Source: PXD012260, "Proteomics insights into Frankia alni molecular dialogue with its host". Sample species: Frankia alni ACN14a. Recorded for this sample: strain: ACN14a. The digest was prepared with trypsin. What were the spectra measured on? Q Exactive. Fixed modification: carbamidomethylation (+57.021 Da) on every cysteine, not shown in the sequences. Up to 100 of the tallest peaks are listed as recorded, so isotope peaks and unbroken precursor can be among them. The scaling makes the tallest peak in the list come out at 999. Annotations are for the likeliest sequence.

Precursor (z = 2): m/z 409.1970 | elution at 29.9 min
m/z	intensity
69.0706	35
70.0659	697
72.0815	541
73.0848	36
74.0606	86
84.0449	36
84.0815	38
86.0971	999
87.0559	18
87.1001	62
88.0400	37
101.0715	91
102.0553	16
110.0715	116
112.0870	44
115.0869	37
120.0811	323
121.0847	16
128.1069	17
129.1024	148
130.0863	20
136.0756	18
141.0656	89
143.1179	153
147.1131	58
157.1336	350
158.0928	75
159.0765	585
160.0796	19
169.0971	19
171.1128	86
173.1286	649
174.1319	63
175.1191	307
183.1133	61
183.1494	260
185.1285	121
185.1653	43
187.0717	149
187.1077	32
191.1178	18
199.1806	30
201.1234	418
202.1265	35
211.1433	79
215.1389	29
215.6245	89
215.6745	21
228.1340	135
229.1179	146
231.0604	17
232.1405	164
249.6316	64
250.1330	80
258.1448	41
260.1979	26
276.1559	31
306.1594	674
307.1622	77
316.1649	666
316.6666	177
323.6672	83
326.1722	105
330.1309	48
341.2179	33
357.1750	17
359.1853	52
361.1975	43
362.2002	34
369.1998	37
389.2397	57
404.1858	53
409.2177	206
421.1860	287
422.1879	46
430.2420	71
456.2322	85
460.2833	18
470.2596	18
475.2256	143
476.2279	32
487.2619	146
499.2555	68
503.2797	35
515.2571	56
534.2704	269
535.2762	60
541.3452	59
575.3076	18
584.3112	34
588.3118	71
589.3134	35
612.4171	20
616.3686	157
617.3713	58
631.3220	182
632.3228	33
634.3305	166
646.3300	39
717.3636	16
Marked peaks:
Imm-P: 70.0659
Imm-L/I: 86.0971
Imm-L/I M+1: 87.1001
a1: 88.0400
Imm-R-NH3: 112.0870
y1-NH3: 158.0928
a2: 159.0765
a2 M+1: 160.0796
int(AP): 169.0971
y1: 175.1191
int(PL-CO): 183.1494
b2: 187.0717
int(LD-CO): 201.1234
int(LD-CO) M+1: 202.1265
int(PL): 211.1433
int(LD): 229.1179
y2: 306.1594
y2 M+1: 307.1622
y5++: 316.1649
y5++ M+1: 316.6666
int(PLD): 326.1722
y3: 421.1860
y3 M+1: 422.1879
y4: 534.2704
y4 M+1: 535.2762
y5: 631.3220
y5 M+1: 632.3228
Interpretation: DAPLDMR (99%)
Modified residues: none
Precursor error: -0.7 ppm
Protein match: Ribosomal RNA small subunit methyltransferase H (rsmH, Q0RNP9)
Organism: Frankia alni
Residues whose order the peaks leave open: D1-A2